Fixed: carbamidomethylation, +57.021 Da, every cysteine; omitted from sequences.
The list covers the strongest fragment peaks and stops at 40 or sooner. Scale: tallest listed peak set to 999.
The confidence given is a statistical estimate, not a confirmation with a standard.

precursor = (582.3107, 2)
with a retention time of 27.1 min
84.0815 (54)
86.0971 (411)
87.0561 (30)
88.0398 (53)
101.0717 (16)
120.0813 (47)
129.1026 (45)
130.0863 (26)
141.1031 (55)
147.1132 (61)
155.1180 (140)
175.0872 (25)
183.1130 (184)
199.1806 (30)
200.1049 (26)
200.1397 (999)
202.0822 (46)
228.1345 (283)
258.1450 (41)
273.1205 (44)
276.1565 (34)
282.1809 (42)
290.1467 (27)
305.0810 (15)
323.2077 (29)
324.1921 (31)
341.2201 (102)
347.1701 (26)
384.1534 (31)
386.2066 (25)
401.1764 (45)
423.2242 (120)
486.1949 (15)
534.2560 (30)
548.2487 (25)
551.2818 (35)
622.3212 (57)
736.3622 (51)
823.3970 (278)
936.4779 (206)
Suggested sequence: NLISNAQFEK
Probability: 0.99
Modified residues: none
Bond coverage: 8 of 9
Protein match: 2-oxoglutarate reductase (SMACR_04507, A0A8S8ZX46)
Species: Sordaria macrospora
Stretches of unproven order: N1-L2
Fragment assignments: y1 (147.1132) | y2 (276.1565) | y3 (423.2242) | y4 (551.2818) | y5 (622.3212) | y6 (736.3622) | y7 (823.3970) | y8 (936.4779) | b2 (228.1345) | b3 (341.2201) | y1-H2O (129.1026) | y1-NH3 (130.0863) | y2-H2O (258.1450) | y4-NH3 (534.2560) | b3-H2O (323.2077) | b3-NH3 (324.1921) | a1 (87.0561) | a2 (200.1397) | internal AQ (200.1049) | internal SN (202.0822) | internal SNA (273.1205) | internal AQF (347.1701) | internal ISNA (386.2066) | internal SNAQ (401.1764) | immonium K-NH3 (84.0815) | immonium L/I (86.0971) | immonium Q (101.0717) | immonium F (120.0813)

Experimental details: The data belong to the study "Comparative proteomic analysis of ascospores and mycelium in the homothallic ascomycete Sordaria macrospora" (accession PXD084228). Taxon: Sordaria macrospora. Experimental condition: genotype: wild type; medium: SWG medium. Enzyme: trypsin. Instrument = Q Exactive HF; fragmentation = HCD.